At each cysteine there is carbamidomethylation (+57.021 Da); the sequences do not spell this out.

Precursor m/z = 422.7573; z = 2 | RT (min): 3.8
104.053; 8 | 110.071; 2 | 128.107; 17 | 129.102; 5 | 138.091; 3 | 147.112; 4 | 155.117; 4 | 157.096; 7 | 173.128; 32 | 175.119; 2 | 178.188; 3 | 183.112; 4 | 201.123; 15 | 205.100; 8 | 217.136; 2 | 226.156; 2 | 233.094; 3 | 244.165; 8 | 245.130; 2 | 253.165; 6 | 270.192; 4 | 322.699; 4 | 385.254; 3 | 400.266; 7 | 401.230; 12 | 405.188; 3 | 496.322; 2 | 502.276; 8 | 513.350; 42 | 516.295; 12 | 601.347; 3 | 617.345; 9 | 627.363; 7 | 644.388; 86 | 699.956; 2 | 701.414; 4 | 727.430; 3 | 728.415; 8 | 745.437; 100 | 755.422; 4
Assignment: VTMLRPK (prob. 0.99)
Calculated monoisotopic mass: 843.5000 Da
Error: +0.0 ppm
Share of listed intensity explained: 83%
Cleavages seen: 6 of 6
Observed mass: 843.500 Da
Residues the ladder does not order: none
Interpreted peaks: [(147.112, "y1"), (244.165, "y2"), (400.266, "y3"), (513.350, "y4"), (644.388, "y5"), (322.699, "y5^2"), (745.437, "y6"), (201.123, "b2"), (601.347, "b5"), (129.102, "y1-H2O"), (226.156, "y2-H2O"), (496.322, "y4-NH3"), (627.363, "y5-NH3"), (727.430, "y6-H2O"), (728.415, "y6-NH3"), (183.112, "b2-H2O"), (173.128, "a2"), (205.100, "internal TM-CO"), (217.136, "internal ML-CO"), (233.094, "internal TM"), (245.130, "internal ML"), (270.192, "internal LR"), (401.230, "internal MLR"), (502.276, "internal TMLR"), (104.053, "imm. M")]

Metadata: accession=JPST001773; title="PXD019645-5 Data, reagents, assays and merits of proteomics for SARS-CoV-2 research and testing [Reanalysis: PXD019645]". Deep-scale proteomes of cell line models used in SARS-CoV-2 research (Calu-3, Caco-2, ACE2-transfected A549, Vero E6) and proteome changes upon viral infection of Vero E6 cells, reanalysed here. The peptides come from proteins digested with trypsin. Note that the instrument was Orbitrap Fusion Lumos.